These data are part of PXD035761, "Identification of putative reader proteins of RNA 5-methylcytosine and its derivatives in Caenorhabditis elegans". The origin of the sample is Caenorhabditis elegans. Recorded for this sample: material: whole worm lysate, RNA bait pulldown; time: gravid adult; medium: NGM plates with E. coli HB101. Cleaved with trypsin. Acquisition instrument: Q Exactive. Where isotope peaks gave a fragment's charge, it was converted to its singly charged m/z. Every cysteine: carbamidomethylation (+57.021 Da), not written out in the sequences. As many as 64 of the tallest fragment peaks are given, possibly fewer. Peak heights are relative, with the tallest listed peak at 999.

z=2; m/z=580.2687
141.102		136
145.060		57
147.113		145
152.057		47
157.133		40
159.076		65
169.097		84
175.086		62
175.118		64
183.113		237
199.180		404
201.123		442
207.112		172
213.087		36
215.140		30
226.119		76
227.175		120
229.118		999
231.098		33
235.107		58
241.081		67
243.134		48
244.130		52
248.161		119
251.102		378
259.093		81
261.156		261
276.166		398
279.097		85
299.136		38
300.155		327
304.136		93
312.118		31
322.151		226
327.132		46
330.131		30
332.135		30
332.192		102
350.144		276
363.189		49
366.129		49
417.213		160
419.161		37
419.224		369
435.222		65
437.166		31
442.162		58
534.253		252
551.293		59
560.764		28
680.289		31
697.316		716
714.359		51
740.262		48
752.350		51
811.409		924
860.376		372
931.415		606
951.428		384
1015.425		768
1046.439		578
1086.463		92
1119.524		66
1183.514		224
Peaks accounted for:
* 147.113 = y1
* 261.156 = y2
* 332.192 = y3
* 419.224 = y4
* 534.253 = y5
* 697.316 = y6
* 860.376 = y7
* 931.415 = y8
* 1046.439 = y9
* 229.118 = b2
* 300.155 = b3
* 244.130 = y2-NH3
* 680.289 = y6-NH3
* 201.123 = a2
* 159.076 = int(SA)
* 207.112 = int(AY-CO)
* 235.107 = int(AY)
* 251.102 = int(YD-CO)
* 279.097 = int(YD)
* 327.132 = int(YY)
* 366.129 = int(YDS)
* 437.166 = int(YDSA)
* 442.162 = int(YYD)
Match: IDAYYDSANK
Confidence: firm
Modified residues: none
Molecular formula: C51H74N12O19
Calculated monoisotopic mass: 1158.5193 Da
Precursor mass error: +3.0 ppm
Explained intensity: 51%
Bonds covered: 9 of 9
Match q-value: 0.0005
Taxon: Caenorhabditis elegans
Precursor neutral mass: 1158.523 Da
Residues the ladder does not order: none